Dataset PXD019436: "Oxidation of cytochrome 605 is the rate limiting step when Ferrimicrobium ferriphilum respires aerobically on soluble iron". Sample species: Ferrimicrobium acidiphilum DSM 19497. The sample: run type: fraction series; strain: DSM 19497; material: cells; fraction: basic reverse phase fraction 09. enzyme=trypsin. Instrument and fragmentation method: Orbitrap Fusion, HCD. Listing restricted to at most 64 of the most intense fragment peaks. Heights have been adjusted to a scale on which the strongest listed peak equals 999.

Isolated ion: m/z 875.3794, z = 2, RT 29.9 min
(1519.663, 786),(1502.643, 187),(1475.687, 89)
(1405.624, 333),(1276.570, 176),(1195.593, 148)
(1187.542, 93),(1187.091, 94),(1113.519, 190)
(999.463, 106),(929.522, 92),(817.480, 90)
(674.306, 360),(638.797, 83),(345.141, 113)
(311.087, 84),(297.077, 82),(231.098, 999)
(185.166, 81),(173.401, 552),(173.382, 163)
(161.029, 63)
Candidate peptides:
  FFNHQPDLNYENPD	90%
Mods: none | Theoretical neutral mass: 1748.7431 Da | Bond coverage: 6 of 13 | Protein match: maltose alpha-D-glucosyltransferase (treS, A0A0D8FYM6) | Protein's organism: Ferrimicrobium acidiphilum | Observed mass: 1748.744 Da | Cleavage: one end was not made by the enzyme
Annotated peaks:
231.098 y2
1519.663 b12
674.306 b5
1405.624 b11
1113.519 b9
1502.643 b12-NH3
1276.570 b10
345.141 y3
999.463 b8
638.797 b10^2